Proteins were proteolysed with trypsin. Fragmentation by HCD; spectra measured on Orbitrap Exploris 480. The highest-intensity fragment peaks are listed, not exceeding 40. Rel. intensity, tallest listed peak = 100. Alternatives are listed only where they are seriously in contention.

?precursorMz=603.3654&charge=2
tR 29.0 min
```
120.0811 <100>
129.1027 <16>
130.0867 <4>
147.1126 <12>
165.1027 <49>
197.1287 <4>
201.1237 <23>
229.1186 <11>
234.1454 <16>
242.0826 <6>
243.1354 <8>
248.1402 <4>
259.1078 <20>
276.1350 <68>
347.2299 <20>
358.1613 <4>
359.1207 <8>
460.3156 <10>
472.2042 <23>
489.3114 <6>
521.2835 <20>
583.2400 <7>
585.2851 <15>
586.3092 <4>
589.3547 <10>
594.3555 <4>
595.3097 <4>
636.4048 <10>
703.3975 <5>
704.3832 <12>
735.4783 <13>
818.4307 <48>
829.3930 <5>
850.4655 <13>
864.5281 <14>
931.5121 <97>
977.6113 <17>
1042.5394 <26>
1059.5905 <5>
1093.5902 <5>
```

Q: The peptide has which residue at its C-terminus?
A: Lysine, symbol K.

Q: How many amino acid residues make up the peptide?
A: 10 residues long.

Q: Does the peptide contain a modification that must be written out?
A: No, none.

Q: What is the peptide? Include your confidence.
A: {"EVLEVFKTLK": "99%"}

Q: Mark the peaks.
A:
120.0811 → F immonium
201.1237 → a2
977.6113 → y8
129.1027 → y1-H2O
864.5281 → y7
735.4783 → y6
147.1126 → y1
229.1186 → b2
636.4048 → y5
489.3114 → y8(2+)
1059.5905 → b9
594.3555 → p-H2O(2+)
130.0867 → y1-NH3
Likely co-fragmented peptide: FQINDEILSK (2+, m/z 603.82): y2 234.1454, b2 276.1350, y3 347.2299, y4 460.3156, y5 589.3547, y6 704.3832, y7 818.4307, y8 931.5121